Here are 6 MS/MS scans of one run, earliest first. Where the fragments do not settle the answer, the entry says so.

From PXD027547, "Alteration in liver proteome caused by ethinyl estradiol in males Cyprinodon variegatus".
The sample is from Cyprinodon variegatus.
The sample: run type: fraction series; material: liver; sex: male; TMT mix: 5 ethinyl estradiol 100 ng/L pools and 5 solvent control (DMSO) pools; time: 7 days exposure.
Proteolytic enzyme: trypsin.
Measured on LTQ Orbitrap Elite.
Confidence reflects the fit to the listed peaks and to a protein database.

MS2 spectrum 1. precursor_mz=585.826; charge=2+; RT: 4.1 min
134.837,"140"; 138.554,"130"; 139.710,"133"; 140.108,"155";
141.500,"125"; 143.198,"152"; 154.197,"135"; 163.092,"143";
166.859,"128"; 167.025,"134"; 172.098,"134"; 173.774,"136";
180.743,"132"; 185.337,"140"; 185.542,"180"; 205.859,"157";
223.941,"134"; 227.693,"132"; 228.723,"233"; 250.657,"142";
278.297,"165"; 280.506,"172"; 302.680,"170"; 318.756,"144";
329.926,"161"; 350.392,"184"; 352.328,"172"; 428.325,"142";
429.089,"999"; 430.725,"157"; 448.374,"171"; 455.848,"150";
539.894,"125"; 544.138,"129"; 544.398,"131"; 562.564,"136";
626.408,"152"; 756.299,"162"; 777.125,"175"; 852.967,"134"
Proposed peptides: no confident match

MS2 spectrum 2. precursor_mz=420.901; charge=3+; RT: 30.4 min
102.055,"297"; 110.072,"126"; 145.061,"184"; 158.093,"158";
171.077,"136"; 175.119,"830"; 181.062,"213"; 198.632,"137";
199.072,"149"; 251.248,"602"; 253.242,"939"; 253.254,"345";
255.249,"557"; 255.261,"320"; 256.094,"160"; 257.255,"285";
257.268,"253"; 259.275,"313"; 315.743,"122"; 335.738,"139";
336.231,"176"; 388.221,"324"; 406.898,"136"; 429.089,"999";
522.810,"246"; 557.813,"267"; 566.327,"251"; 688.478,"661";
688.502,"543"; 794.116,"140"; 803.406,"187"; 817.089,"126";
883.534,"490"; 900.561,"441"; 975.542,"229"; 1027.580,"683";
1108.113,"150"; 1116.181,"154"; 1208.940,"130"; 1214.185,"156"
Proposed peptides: {"[Acetyl]-SSGSPDK[TMT6plex]RR": "more likely than not, 80%"}
Ion assignments: 175.119 = y1, 1027.580 = y7-NH3, 688.478 = y3, 883.534 = y5-NH3, 900.561 = y5, 102.055 = a1, 557.813 = y8-NH3++, 566.327 = y8++, 522.810 = y7++, 336.231 = y3-NH3++, 256.094 = b3-H2O, 158.093 = y1-NH3, 199.072 = b2-H2O

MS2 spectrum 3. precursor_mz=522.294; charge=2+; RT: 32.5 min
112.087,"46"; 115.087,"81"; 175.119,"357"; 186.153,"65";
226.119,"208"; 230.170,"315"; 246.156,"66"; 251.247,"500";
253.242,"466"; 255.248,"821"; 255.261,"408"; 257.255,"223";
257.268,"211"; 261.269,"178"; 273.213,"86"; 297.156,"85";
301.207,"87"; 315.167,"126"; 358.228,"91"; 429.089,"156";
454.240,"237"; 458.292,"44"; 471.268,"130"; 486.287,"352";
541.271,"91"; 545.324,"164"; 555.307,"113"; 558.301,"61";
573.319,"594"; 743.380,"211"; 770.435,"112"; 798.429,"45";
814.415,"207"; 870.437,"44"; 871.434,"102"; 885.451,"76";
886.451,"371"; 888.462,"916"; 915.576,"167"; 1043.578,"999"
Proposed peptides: {"[TMT6plex]-AGQSPQAR": "highly likely, 90%"}
Modifications: a TMT 6/10/11-plex tag on the N-terminus
Ion assignments: 1043.578 = precursor, 573.319 = b4, 175.119 = y1, 486.287 = b3, 230.170 = cleaved tag, 454.240 = y4-NH3, 743.380 = y7, 545.324 = a4, 471.268 = y4, 555.307 = b4-H2O, 770.435 = a6, 541.271 = y5-NH3, 358.228 = b2, 301.207 = b1, 273.213 = a1, 297.156 = int. PQA, 246.156 = y2, 558.301 = y5, 112.087 = Imm-R-NH3, 798.429 = b6, 458.292 = a3

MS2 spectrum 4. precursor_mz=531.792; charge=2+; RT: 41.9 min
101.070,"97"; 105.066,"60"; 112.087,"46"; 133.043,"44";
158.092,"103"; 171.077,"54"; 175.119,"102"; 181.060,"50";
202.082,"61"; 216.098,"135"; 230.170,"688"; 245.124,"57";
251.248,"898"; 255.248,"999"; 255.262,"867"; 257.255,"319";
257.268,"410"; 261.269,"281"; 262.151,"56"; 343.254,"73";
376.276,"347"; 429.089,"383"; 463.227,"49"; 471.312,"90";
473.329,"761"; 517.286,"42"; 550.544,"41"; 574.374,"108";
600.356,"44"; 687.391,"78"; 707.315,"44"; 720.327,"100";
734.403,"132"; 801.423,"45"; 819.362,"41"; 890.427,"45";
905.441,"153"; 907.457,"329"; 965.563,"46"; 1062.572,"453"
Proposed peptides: {"[TMT6plex]-LQESNSR": "highly likely, 90%"}
Modifications: a TMT 6/10/11-plex tag on the N-terminus | Protein: Biogenesis of lysosome-related organelles complex 1 subunit 3 (A0A3Q2ED19) | Protein positions: 111-117
Ion assignments: 230.170 = cleaved tag, 1062.572 = precursor, 158.092 = y1-NH3, 175.119 = y1, 720.327 = y6, 101.070 = Imm-Q, 471.312 = b2, 687.391 = b4, 343.254 = b1, 245.124 = y2-NH3, 262.151 = y2, 463.227 = y4, 112.087 = Imm-R-NH3, 600.356 = b3

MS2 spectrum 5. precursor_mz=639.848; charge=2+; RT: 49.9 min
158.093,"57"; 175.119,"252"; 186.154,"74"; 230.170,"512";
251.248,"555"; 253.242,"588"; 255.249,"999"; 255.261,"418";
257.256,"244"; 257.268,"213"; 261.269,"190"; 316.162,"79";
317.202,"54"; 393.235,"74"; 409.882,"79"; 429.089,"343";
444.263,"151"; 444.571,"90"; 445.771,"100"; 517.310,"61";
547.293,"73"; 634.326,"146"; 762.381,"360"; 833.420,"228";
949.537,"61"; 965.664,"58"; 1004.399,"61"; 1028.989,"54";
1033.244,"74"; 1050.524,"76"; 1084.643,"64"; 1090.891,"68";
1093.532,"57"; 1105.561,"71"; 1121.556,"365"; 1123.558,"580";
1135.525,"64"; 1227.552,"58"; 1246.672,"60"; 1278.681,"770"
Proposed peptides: {"[TMT6plex]-SETSQAISAR": "highly likely, 90%"}
Modifications: a TMT 6/10/11-plex tag on the N-terminus
Ion assignments: 1278.681 = precursor, 230.170 = cleaved tag, 762.381 = b5, 175.119 = y1, 833.420 = b6, 634.326 = b4, 316.162 = y3-NH3, 547.293 = b3, 517.310 = y5, 158.093 = y1-NH3, 317.202 = b1

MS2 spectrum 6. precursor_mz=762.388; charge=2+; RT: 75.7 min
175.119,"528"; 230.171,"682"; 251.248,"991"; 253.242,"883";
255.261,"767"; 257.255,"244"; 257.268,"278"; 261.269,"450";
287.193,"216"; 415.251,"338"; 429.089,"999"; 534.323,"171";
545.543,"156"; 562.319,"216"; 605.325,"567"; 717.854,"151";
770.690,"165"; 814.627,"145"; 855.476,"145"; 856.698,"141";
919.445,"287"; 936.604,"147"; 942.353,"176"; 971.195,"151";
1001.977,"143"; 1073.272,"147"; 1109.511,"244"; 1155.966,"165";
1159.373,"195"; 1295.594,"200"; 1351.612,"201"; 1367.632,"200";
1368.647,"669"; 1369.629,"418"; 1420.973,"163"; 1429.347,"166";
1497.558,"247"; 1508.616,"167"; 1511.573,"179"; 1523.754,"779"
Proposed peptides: {"[TMT6plex]-GQFGQGDSETLR": "highly likely, 85%"}
Modifications: a TMT 6/10/11-plex tag on the N-terminus | Protein: Alpha-mannosidase (A0A3Q2E2J6) | Protein positions: 365-376
Ion assignments: 230.171 = cleaved tag, 605.325 = y5, 175.119 = y1, 415.251 = b2, 919.445 = b7, 287.193 = b1, 562.319 = b3, 534.323 = a3